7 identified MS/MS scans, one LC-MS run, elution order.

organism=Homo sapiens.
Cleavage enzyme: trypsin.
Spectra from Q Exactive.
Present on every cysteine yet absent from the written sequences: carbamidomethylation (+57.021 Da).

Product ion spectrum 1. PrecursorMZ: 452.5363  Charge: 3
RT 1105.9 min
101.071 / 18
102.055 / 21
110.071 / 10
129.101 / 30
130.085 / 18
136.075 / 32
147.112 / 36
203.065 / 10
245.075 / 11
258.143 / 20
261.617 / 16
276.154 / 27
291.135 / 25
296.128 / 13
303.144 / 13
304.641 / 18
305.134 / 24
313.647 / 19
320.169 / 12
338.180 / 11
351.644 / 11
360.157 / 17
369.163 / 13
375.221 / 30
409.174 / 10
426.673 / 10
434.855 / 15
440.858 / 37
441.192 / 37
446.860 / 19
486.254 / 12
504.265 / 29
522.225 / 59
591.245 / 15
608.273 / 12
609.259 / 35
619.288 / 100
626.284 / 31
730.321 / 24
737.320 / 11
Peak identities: 147.112: y1+; 276.154: y2+; 375.221: y3+; 504.265: y4+; 619.288: y5+; 320.169: b2+; 522.225: b4+; 261.617: b4++; 609.259: b5+; 305.134: b5++; 737.320: b6+; 369.163: b6++; 426.673: b7++; 129.101: y1-H2O+; 130.085: y1-NH3+; 258.143: y2-H2O+; 486.254: y4-H2O+; 730.321: y6-NH3+; 409.174: y7-NH3++; 303.144: b2-NH3+; 591.245: b5-H2O+; 296.128: b5-H2O++; 360.157: b6-H2O++; 446.860: p-NH3+++; 203.065: internal SD; 245.075: internal DE; 101.071: imm Q; 102.055: imm E; 136.075: imm Y
Likeliest peptide: YRSDSQDEVEK
Estimated probability: 0.99
Also possible: nothing close

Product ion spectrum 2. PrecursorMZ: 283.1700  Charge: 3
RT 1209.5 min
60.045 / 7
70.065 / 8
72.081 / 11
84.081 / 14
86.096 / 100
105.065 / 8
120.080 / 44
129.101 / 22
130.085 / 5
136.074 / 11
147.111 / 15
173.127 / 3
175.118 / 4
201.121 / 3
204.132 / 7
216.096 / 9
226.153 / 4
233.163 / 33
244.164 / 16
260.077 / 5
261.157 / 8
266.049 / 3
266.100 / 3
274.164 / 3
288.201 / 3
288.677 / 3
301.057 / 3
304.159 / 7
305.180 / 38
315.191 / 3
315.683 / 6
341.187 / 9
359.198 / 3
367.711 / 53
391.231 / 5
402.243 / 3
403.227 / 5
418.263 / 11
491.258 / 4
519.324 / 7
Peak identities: 147.111: y1+; 244.164: y2+; 391.231: y3+; 519.324: y4+; 367.711: y6++; 201.121: b2+; 129.101: y1-H2O+; 130.085: y1-NH3+; 226.153: y2-H2O+; 315.683: y5-NH3++; 359.198: y6-NH3++; 173.127: a2+; 216.096: internal SQ; 491.258: internal SQKF; 60.045: imm S; 70.065: imm P; 84.081: imm K-NH3; 86.096: imm L/I; 120.080: imm F
Likeliest peptide: LSQKFPK
Estimated probability: 0.99
Also possible: nothing close

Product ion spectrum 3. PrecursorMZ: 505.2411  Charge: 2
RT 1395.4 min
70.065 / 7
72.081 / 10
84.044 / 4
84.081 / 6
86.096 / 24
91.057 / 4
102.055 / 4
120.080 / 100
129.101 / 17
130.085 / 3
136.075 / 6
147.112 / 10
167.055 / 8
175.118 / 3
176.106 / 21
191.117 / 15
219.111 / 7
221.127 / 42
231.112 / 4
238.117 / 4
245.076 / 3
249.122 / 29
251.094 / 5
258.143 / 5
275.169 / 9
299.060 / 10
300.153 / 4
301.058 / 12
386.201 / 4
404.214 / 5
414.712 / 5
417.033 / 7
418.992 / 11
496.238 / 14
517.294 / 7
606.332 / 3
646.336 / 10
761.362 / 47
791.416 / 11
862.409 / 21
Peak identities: 147.112: y1+; 275.169: y2+; 404.214: y3+; 517.294: y4+; 646.336: y5+; 761.362: y6+; 862.409: y7+; 249.122: b2+; 129.101: y1-H2O+; 130.085: y1-NH3+; 258.143: y2-NH3+; 386.201: y3-H2O+; 231.112: b2-H2O+; 221.127: a2+; 496.238: p-H2O++; 245.076: internal DE; 84.044: imm E-H2O; 84.081: imm K-NH3; 86.096: imm L/I; 102.055: imm E; 120.080: imm F
Likeliest peptide: FTDELEQK
Estimated probability: 0.99
Also possible: nothing close

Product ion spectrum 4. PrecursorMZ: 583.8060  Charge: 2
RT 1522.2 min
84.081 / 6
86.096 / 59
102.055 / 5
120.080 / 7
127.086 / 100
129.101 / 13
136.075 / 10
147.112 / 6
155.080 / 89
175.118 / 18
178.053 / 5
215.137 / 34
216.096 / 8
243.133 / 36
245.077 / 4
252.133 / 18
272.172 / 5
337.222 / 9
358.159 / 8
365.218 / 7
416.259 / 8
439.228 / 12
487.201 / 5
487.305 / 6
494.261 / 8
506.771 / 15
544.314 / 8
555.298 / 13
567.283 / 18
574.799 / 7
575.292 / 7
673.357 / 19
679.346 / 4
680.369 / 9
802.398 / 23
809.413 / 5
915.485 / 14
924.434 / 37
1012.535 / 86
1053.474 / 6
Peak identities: 175.118: y1+; 416.259: y4+; 544.314: y5+; 673.357: y6+; 802.398: y7+; 915.485: y8+; 1012.535: y9+; 506.771: y9++; 555.298: y10++; 155.080: b2+; 252.133: b3+; 365.218: b4+; 494.261: b5+; 127.086: a2+; 337.222: a4+; 574.799: p-H2O++; 575.292: p-NH3++; 215.137: internal LE-CO; 243.133: internal LE; 86.096: imm L/I; 102.055: imm E
Likeliest peptide: GPPLEEQGALR
Estimated probability: 0.99
Also possible: nothing close

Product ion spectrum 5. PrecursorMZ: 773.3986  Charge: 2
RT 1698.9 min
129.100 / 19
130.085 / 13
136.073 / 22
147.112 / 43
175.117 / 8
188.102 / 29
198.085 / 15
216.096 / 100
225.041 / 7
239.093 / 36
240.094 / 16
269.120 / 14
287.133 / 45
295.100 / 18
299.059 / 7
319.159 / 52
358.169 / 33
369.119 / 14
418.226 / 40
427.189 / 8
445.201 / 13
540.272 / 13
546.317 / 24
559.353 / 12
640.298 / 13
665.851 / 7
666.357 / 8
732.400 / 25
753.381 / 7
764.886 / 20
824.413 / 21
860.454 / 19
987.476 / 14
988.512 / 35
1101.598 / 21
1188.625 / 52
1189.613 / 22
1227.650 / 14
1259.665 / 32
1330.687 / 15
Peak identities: 147.112: y1+; 319.159: y3+; 418.226: y4+; 546.317: y5+; 732.400: y6+; 860.454: y7+; 988.512: y8+; 1101.598: y9+; 1188.625: y10+; 1259.665: y11+; 665.851: y12++; 216.096: b2+; 287.133: b3+; 358.169: b4+; 445.201: b5+; 1227.650: b11+; 129.100: y1-H2O+; 130.085: y1-NH3+; 198.085: b2-H2O+; 269.120: b3-H2O+; 427.189: b5-H2O+; 540.272: b6-H2O+; 188.102: a2+; 764.886: p-NH3++; 666.357: y12++ iso1
Likeliest peptide: NTAASLQQWKVGDK
Estimated probability: 0.99
Also possible: nothing close

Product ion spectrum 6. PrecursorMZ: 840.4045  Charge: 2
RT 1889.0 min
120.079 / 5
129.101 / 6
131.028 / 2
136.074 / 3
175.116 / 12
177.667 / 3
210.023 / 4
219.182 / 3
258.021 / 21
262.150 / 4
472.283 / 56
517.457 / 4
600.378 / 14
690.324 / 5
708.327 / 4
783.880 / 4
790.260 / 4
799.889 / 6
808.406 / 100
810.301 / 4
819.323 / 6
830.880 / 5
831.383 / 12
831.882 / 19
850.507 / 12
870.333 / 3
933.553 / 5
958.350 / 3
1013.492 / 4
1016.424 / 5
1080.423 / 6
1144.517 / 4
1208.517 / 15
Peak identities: 175.116: y1+; 262.150: y2+; 472.283: y4+; 600.378: y5+; 850.507: y7+; 1080.423: b9+; 1208.517: b10+; 933.553: y8-CH4SO+; 1016.424: b9-CH4SO+; 1144.517: b10-CH4SO+; 808.406: p-CH4SO++; 831.383: p-H2O++; 831.882: p-NH3++; 120.079: imm F
Likeliest peptide: GGFCNFM(ox)HLKPISR
Estimated probability: 0.90
Also possible: nothing close

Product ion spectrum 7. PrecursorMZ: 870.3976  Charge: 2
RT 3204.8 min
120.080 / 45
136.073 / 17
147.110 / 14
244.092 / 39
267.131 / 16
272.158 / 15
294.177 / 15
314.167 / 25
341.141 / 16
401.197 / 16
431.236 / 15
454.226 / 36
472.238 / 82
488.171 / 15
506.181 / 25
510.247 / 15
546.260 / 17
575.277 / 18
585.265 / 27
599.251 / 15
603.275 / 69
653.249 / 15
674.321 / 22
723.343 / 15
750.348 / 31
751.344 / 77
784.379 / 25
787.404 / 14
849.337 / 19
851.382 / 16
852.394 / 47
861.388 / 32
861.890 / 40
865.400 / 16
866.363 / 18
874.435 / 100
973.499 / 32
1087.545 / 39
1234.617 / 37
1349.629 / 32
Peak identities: 147.110: y1+; 294.177: y2+; 431.236: y3+; 546.260: y4+; 674.321: y5+; 787.404: y6+; 874.435: y7+; 973.499: y8+; 1087.545: y9+; 1234.617: y10+; 1349.629: y11+; 784.379: y13++; 244.092: b3+; 506.181: b5+; 653.249: b6+; 866.363: b8+; 488.171: b5-H2O+; 849.337: b8-NH3+; 861.388: p-H2O++; 861.890: p-NH3++; 120.080: imm F
Likeliest peptide: GDAFDFNVSLQDHFK
Estimated probability: 0.99
Also possible: nothing close